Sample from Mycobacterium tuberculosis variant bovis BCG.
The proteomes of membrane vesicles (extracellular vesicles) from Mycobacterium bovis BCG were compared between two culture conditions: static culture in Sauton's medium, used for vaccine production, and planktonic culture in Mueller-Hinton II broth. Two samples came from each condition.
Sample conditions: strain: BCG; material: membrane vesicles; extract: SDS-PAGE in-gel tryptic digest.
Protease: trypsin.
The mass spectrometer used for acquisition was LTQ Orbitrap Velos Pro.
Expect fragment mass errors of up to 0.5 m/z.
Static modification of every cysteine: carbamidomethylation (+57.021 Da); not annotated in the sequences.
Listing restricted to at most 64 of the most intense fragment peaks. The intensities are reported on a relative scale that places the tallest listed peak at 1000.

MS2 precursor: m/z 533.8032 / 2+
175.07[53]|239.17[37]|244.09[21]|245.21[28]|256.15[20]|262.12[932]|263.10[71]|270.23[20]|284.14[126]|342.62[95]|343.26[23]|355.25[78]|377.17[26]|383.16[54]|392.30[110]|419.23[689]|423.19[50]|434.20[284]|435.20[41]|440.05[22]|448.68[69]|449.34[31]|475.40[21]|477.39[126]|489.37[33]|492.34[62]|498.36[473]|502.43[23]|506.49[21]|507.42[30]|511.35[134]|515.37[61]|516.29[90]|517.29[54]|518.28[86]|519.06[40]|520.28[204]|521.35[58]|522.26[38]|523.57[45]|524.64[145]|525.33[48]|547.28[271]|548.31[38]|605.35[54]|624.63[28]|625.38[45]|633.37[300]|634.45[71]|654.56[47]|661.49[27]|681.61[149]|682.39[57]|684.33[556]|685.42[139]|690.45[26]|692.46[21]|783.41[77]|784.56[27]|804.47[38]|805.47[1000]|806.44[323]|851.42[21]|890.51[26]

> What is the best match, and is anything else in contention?
LGLVHIGDSR [near certain]

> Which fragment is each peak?
175.07 y1, 244.09 y2-H2O, 245.21 y2-NH3, 256.15 a3, 262.12 y2, 284.14 b3, 342.62 y6++, 355.25 a4, 377.17 y3, 392.30 y7++, 434.20 y4, 435.20 y4 isotope, 477.39 y9++, 492.34 a5, 520.28 b5, 521.35 b5 isotope, 524.64 parent-H2O++, 547.28 y5, 548.31 y5 isotope, 633.37 b6, 634.45 b6 isotope, 684.33 y6, 685.42 y6 isotope, 690.45 b7, 783.41 y7, 784.56 y7 isotope, 805.47 b8, 806.44 b8 isotope

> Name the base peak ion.
m/z 805.47, ion b8, the first 8 residues (LGLVHIGD), charge 1+.

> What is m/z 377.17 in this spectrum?
The identity of the m/z 377.17 peak is y3: the last 3 residues (DSR), charge 1+.